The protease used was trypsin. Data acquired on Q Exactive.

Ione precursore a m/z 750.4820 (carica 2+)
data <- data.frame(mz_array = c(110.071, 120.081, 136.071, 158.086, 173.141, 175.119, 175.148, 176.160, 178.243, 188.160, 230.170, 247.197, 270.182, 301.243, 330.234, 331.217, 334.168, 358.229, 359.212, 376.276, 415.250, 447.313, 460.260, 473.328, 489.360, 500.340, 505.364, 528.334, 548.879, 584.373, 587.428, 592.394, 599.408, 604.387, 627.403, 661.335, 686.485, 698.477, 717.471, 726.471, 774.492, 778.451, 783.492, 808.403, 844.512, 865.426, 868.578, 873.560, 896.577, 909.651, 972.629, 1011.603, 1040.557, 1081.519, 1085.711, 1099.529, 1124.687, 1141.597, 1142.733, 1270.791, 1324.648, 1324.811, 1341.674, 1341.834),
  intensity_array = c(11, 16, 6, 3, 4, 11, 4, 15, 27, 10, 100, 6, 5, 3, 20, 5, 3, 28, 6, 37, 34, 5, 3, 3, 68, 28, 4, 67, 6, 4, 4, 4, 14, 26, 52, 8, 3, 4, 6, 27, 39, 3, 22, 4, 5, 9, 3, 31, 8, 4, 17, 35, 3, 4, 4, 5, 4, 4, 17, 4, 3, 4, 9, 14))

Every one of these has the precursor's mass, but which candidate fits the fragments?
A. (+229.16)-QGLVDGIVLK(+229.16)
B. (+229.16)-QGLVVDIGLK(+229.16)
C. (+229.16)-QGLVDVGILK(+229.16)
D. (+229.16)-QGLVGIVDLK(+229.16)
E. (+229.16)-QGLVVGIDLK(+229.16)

Candidate E.

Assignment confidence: 99%
Interpreted peaks:
230.170 → tag ion
270.182 → internal-GLV
330.234 → a1
358.229 → b1
376.276 → y1
415.250 → b2
489.360 → y2
500.340 → a3
528.334 → b3
599.408 → a4
604.387 → y3
627.403 → b4
698.477 → a5
717.471 → y4
726.471 → b5
774.492 → y5
783.492 → b6
868.578 → a7
873.560 → y6
896.577 → b7
972.629 → y7
1011.603 → b8
1085.711 → y8
1124.687 → b9
1142.733 → y9